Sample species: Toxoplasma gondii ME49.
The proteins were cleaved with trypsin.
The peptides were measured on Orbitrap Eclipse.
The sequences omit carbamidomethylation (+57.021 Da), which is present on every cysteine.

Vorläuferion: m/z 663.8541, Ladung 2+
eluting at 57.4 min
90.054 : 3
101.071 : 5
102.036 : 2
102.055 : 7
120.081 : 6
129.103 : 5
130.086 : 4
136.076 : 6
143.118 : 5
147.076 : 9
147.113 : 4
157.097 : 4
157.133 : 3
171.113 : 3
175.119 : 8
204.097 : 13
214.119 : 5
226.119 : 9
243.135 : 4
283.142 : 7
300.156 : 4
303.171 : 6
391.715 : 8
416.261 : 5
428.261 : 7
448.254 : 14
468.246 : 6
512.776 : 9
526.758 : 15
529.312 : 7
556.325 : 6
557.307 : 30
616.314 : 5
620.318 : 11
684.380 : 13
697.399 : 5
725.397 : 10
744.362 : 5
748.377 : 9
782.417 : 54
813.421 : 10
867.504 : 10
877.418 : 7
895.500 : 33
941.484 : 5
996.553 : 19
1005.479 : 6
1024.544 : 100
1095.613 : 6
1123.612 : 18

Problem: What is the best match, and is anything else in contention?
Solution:
1. RASLEPAGLEVGGA (firm)

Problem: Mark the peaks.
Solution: 90.05 y1, 102.06 Imm-E, 129.10 VG-CO internal, 143.12 GL-CO internal, 147.08 y2, 157.10 VG internal, 171.11 GL internal, 204.10 y3, 214.12 VGG internal, 226.12 PAG internal, 243.14 LE internal, 300.16 GLE internal, 303.17 y4, 391.72 b8++, 428.26 b4, 448.25 b9++, 468.25 PAGLE internal, 512.78 b10++, 529.31 a5, 557.31 b5, 697.40 a7, 725.40 b7, 782.42 b8, 867.50 a9, 895.50 b9, 996.55 a10, 1024.54 b10, 1095.61 a11, 1123.61 b11
Probably co-isolated: GPQVAYAGLQQEQGM(ox)LQR [z=3] - 175.12 y1, 283.14 b3, 416.26 y3, 616.31 b6, 620.32 y5, 748.38 y6, 877.42 y7, 1005.48 y8